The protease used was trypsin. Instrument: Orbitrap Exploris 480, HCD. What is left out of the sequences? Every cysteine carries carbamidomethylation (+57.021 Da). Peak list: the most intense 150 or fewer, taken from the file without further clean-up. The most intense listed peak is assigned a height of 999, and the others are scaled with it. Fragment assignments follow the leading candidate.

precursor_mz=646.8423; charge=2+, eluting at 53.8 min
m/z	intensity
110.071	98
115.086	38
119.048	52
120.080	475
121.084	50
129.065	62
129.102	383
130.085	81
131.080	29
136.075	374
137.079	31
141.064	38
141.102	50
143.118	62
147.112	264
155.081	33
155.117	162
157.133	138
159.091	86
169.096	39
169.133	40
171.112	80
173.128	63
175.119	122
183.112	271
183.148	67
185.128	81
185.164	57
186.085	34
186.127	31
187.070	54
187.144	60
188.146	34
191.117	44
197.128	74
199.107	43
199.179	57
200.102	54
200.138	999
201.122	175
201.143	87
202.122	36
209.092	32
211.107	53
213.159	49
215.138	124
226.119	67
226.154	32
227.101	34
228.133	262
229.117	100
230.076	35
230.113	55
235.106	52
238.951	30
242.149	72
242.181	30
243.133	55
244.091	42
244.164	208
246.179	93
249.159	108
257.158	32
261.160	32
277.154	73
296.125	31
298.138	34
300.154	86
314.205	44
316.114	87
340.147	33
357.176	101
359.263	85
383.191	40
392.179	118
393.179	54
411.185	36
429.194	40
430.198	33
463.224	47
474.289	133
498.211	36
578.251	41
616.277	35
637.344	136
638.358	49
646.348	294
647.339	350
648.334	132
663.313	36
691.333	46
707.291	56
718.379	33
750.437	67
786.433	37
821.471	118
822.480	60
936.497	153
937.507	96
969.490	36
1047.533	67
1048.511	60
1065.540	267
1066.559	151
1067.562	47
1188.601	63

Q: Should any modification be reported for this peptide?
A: No modifications to list.

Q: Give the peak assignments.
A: 147.112 y(1)+, 246.179 y(2)+, 359.263 y(3)+, 474.289 y(4)+, 750.437 y(6)+, 821.471 y(7)+, 936.497 y(8)+, 1065.540 y(9)+, 228.133 b(2)+, 357.176 b(3)+, 129.102 y(1)-H2O+, 130.085 y(1)-NH3+, 1047.533 y(9)-H2O+, 1048.511 y(9)-NH3+, 211.107 b(2)-NH3+, 340.147 b(3)-NH3+, 200.138 a(2)+, 300.154 DAL internal, 316.114 EDA internal, 392.179 LYD internal, 429.194 LEDA internal, 136.075 immonium Y, 137.079 immonium Y isotope, 201.143 a(2)+ isotope, 393.179 LYD internal isotope, 822.480 y(7)+ isotope, 937.507 y(8)+ isotope

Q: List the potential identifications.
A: NLEDALYDLVK
ID confidence: confident, 99%

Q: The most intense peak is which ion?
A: That peak, m/z 200.138, is a(2)+: the first 2 residues (NL), charge 1+, minus CO.

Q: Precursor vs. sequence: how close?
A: The m/z should be 646.8403 in theory, so the error is +3.1 ppm.